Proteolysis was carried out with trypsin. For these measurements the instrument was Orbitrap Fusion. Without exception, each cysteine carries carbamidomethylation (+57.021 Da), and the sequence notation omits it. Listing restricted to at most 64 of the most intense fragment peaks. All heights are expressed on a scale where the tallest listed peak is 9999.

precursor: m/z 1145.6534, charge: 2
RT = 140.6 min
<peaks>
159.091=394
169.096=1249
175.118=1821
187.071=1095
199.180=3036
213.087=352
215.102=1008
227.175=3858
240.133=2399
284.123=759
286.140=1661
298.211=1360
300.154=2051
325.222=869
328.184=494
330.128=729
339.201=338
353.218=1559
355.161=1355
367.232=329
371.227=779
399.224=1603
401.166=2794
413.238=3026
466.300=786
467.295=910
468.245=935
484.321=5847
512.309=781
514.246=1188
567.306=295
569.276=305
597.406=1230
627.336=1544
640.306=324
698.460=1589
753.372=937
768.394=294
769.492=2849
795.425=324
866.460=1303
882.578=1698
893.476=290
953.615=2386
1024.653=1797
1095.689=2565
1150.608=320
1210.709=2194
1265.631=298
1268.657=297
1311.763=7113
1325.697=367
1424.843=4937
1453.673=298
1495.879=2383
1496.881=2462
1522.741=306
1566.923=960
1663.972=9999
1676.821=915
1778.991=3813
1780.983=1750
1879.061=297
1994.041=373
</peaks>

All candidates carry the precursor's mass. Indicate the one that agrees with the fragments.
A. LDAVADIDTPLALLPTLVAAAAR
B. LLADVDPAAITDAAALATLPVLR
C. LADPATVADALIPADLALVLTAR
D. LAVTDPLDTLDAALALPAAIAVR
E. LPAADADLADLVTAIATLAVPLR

LLADVDPAAITDAAALATLPVLR (B). b and y ions with a match: 4 for A, 23 for B, 3 for C, 1 for D and 7 for E.

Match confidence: 99%
What each peak is:
mz,ion
1663.972,y17
1311.763,y13
484.321,y4
1424.843,y14
227.175,b2
1778.991,y18
199.180,a2
413.238,b4
769.492,y7
401.166,ADVD internal
1095.689,y11
1496.881,y15 isotope
240.133,PAA internal
953.615,y9
1495.879,y15
1210.709,y12
300.154,LAD internal
175.118,y1
1024.653,y10
882.578,y8
286.140,ADV internal
399.224,LADV internal
698.460,y6
353.218,PAAI internal
627.336,b6
298.211,b3
355.161,DPAA internal
866.460,b9
169.096,PA internal
597.406,y5
187.071,AD internal
215.102,DV internal
1566.923,y16
467.295,y4-NH3
512.309,b5
284.123,DPA internal
330.128,DVD internal
213.087,DP internal
795.425,b8